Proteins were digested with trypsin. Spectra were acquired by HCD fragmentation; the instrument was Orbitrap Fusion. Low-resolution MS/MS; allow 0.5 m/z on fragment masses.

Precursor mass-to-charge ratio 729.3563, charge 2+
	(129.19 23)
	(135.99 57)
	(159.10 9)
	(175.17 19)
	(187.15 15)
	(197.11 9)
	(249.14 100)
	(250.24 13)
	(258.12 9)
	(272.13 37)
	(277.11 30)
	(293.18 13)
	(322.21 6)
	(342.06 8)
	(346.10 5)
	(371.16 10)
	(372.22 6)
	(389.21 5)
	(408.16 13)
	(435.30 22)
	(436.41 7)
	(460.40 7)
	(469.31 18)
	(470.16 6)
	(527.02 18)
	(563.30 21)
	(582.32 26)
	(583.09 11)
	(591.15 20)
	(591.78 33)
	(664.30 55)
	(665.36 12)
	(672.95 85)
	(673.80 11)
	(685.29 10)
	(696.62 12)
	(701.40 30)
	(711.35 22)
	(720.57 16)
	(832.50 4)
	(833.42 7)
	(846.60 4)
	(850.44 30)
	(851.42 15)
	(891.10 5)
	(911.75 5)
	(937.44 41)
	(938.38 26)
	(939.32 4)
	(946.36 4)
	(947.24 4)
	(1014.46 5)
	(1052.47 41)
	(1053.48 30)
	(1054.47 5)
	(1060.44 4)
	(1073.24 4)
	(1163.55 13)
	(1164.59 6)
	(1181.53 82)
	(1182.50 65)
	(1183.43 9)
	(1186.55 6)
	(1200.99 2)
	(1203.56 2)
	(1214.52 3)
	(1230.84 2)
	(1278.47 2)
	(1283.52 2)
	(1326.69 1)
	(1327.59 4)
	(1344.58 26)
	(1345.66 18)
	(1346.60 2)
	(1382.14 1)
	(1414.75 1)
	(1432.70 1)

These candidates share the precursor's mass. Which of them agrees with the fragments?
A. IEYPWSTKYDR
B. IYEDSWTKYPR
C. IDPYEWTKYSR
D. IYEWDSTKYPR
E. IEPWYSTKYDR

B. b and y ions matched in the spectrum: 7 for A, 17 for B, 4 for C, 15 for D and 5 for E.

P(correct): 0.99
What each peak is: immonium Y (135.99), immonium W (159.10), y1 (175.17), a2 (249.14), y2 (272.13), b2 (277.11), y3 (435.30), y3 iso1 (436.41), y7-H2O(2+) (460.40), y7(2+) (469.31), y8(2+) (527.02), y4 (563.30), y9-H2O(2+) (582.32), y9(2+) (591.78), y5 (664.30), y5 iso1 (665.36), y10(2+) (672.95), precursor-H2O(2+) (720.57), y6-H2O (832.50), y6-NH3 (833.42), y6 (850.44), y6 iso1 (851.42), y7 (937.44), y7 iso1 (938.38), y8 (1052.47), y8 iso1 (1053.48), y9-H2O (1163.55), y9 (1181.53), y9 iso1 (1182.50), b9 (1186.55), b10 (1283.52), y10-NH3 (1327.59), y10 (1344.58), y10 iso1 (1345.66)